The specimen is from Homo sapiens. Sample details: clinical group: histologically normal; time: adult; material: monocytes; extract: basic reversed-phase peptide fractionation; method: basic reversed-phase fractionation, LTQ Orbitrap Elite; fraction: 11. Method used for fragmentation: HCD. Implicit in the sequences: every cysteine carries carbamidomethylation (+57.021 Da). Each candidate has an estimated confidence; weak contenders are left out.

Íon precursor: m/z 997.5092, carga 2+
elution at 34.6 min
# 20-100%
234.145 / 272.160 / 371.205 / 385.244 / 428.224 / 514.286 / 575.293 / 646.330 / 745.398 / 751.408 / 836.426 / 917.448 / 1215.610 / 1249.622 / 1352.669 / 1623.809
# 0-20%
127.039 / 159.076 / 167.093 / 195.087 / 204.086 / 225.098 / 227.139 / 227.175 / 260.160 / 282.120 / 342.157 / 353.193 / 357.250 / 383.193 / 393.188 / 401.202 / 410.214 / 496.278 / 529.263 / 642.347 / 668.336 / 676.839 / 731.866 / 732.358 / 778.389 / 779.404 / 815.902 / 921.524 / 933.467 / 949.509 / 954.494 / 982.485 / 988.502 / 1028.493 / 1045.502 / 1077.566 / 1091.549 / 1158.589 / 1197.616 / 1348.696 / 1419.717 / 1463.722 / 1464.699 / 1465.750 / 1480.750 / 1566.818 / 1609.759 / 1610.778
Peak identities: 234.145 -> y2, 371.205 -> y3, 428.224 -> y4, 575.293 -> y5, 646.330 -> y6, 745.398 -> y7, 917.448 -> y9, 1045.502 -> y10, 1158.589 -> y11, 1215.610 -> y12, 1352.669 -> y13, 676.839 -> y13^2+, 1609.759 -> y15, 159.076 -> b2, 272.160 -> b3, 385.244 -> b4, 514.286 -> b5, 642.347 -> b6, 779.404 -> b7, 836.426 -> b8, 949.509 -> b9, 1077.566 -> b10, 1249.622 -> b12, 1348.696 -> b13, 1419.717 -> b14, 1623.809 -> b16, 353.193 -> y3-18, 410.214 -> y4-18, 731.866 -> y14-18^2+, 732.358 -> y14-17^2+, 496.278 -> b5-18, 357.250 -> a4, 751.408 -> a7, 988.502 -> precursor-18^2+, 167.093 -> internal HG-28, 195.087 -> internal HG, 225.098 -> internal HS, 227.175 -> internal LL, 282.120 -> internal GHS, 342.157 -> internal FGH
Possible identities:
1) SALLEQHGLQGDVAFGHSK - 0.99
Precursor mass error: +1.1 ppm
Explained intensity: 80%
Protein match: Unconventional myosin-Ig (MYO1G, B0I1T2)
Protein's organism: Homo sapiens
Residues whose order the peaks leave open: S1-A2, G11-D12, S18-K19